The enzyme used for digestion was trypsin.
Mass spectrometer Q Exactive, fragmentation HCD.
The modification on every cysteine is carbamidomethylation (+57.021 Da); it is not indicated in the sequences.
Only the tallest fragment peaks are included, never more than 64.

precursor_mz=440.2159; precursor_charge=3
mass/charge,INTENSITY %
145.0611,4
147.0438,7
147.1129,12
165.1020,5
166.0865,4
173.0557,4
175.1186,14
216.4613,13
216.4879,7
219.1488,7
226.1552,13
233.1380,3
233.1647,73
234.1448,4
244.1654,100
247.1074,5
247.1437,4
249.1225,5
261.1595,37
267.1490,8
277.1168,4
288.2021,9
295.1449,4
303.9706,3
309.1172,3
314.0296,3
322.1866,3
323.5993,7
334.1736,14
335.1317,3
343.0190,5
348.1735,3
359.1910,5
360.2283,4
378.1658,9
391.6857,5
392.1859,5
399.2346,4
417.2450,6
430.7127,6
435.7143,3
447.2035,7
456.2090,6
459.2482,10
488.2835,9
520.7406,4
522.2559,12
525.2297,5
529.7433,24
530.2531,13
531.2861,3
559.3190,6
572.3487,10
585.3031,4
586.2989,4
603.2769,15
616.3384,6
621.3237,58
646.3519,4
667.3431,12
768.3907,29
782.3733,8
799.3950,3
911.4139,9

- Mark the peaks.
  175.1186 [y1 +R], 322.1866 [y2 +F], 459.2482 [y3 +H], 667.3431 [y5 +HA], 334.1736 [y5^2], 782.3733 [y6 +D], 391.6857 [y6^2], 911.4139 [y7 +E], 456.2090 [y7^2], 529.7433 [y8^2 +F], 603.2769 [y9^2 +F], 261.1595 [b2 +IF], 447.2035 [y7-18^2], 520.7406 [y8-18^2], 233.1647 [a2]

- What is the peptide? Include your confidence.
    IFFEDHAHFR | 0.99

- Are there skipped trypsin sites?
  The peptide contains none.

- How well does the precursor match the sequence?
  Calculated m/z 440.2158 implies an error of +0.3 ppm.

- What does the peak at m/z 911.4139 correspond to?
  The peak at m/z 911.4139 belongs to y7, i.e. the last 7 residues (EDHAHFR), charge 1+.